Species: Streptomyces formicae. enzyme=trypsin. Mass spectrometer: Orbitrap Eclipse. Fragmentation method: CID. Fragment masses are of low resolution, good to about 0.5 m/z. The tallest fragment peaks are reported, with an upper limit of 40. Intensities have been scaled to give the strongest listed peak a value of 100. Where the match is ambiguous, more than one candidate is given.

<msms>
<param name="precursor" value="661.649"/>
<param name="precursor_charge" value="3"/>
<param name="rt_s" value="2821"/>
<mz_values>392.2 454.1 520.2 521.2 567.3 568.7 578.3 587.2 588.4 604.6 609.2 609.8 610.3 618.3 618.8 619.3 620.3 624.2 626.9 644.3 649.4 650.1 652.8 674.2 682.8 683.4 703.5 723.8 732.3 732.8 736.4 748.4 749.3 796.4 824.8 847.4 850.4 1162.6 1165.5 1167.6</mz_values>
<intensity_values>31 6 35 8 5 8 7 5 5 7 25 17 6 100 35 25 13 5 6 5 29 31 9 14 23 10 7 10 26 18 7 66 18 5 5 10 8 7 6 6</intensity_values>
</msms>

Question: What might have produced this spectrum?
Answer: (tmtpro)-C(cam)LASNGDNVEVQGC(cam)R
Chance of being right: 0.99

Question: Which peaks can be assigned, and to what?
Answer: {"b9^2": 618.3, "y6": 748.4, "y4": 520.2, "y3": 392.2, "b3": 649.4, "b11^2": 732.3, "y5": 619.3, "b9-H2O^2": 609.2, "b10^2": 682.8, "y6 isotope": 749.3, "y5 isotope": 620.3, "y7": 847.4, "b11-H2O^2 or b11-NH3^2": 723.8, "y4 isotope": 521.2, "b5": 850.4, "b8^2": 568.7, "y13^2": 703.5, "b4": 736.4, "b2": 578.3, "b12^2": 796.4, "y10^2": 567.3, "b13^2": 824.8, "y11^2": 624.2}

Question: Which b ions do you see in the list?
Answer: b2, b3, b4, b5, b8, b9, b10, b11, b12 and b13.